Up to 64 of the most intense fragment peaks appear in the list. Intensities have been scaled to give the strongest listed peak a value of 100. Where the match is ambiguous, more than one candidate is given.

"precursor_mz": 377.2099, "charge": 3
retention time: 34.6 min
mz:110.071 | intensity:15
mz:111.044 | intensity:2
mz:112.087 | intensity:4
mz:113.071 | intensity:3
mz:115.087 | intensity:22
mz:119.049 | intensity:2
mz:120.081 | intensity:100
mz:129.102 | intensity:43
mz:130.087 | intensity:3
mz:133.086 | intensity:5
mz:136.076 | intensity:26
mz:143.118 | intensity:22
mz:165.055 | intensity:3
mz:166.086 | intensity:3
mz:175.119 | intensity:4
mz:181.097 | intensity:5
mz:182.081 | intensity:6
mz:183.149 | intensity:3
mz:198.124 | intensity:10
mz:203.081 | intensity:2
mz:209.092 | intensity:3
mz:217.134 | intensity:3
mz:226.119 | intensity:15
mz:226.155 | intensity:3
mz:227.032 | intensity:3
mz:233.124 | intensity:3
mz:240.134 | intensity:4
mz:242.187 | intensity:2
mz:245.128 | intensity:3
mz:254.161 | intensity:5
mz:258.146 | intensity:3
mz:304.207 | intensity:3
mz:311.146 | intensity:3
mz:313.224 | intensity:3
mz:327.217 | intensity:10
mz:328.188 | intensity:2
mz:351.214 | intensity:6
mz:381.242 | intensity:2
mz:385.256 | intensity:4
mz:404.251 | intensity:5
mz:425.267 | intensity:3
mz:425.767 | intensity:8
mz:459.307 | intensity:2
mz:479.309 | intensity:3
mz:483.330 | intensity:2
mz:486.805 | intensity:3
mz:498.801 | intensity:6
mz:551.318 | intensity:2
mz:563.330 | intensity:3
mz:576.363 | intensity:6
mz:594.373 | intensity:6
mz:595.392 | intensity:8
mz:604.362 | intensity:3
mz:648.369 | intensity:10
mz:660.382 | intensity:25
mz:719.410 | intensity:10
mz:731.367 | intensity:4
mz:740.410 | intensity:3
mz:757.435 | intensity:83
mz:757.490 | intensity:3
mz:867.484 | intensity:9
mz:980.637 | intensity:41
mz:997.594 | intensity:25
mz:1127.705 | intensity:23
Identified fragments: F immonium at 120.08, y6 at 757.44, Y immonium at 136.08, y5 at 660.38, internal-PPR at 351.21, y1 at 182.08, internal-PPRPK at 576.36, R-17 immonium at 112.09, y4 at 563.33, y6-17 at 740.41, a2 at 217.13, internal-PRPK at 479.31, b2 at 245.13, y8^3+ at 328.19
Likeliest peptide: FPQPPRPKY (very strong)
Elemental formula: C55H80N14O12; Theoretical neutral mass: 1128.6080 Da; Explained intensity: 41%; Bond coverage: 6 of 8; Source protein: Zinc finger protein 366 (ZNF366, Q8N895); Residues: 116-124; Species: Homo sapiens; Measured neutral mass: 1128.608 Da; Residues whose order the peaks leave open: R6-K8
Another precursor seems to contribute: GILKAPFKEK/3 at m/z 377.57, with y3 at 404.25, b5 at 483.33, y4 at 551.32, y5 at 648.37, y6 at 719.41

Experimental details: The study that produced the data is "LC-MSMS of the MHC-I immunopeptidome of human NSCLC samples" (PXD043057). The analysed material came from Homo sapiens. The sample: material: lung tumor tissue; clinical group: non-small cell lung carcinoma; extract: MHC class I immunoprecipitation (W6/32), eluted peptides. Protease treatment was omitted before the peptides were measured. The data come from orbitrap.